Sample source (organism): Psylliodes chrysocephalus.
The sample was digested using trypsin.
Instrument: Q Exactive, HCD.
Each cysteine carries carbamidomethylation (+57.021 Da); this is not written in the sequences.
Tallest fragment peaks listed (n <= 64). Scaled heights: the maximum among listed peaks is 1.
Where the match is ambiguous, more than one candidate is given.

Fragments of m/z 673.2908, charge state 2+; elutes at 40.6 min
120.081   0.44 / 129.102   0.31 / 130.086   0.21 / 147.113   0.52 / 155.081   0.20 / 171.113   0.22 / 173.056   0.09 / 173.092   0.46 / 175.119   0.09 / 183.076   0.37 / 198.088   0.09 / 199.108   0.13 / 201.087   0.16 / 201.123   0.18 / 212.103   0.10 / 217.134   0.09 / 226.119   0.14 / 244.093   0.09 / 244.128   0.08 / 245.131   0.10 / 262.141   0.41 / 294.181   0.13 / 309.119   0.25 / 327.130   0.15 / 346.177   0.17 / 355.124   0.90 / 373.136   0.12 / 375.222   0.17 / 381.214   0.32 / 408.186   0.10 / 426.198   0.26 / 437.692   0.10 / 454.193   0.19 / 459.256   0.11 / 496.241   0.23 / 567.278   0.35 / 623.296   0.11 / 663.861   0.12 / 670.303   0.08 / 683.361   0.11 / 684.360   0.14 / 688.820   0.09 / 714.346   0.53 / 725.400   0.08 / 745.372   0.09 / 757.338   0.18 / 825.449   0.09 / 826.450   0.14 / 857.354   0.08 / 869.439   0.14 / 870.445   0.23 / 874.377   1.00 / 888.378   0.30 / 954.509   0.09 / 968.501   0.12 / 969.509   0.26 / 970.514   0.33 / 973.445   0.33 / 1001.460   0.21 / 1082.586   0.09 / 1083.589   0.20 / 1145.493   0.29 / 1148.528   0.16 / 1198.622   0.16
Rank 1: EAGDVCFADSFK (high)
Mods: only the fixed ones
Chemical formula: C58H84N14O21S
Calculated mass: 1344.5656 Da
Bonds covered: 9 of 11
Assigned peaks:
874.377 → y7
355.124 → b4-H2O
714.346 → y6
147.113 → y1
173.092 → a2
120.081 → imm(F)
183.076 → b2-H2O
567.278 → y5
973.445 → y8
381.214 → y3
129.102 → y1-H2O
1145.493 → y10
496.241 → y4
130.086 → y1-NH3
454.193 → b5-H2O
201.087 → b2
294.181 → y2
373.136 → b4
437.692 → y7++
173.056 → internal-GD
244.093 → internal-AGD
857.354 → y7-NH3
Probable second peptide in the scan: TPFLMSGTDYSK, charge 2, m/z 673.82; its peaks: b2 199.108, b3 346.177, y6 670.303, y7 757.338, y8 888.378, y9 1001.460, y10 1148.528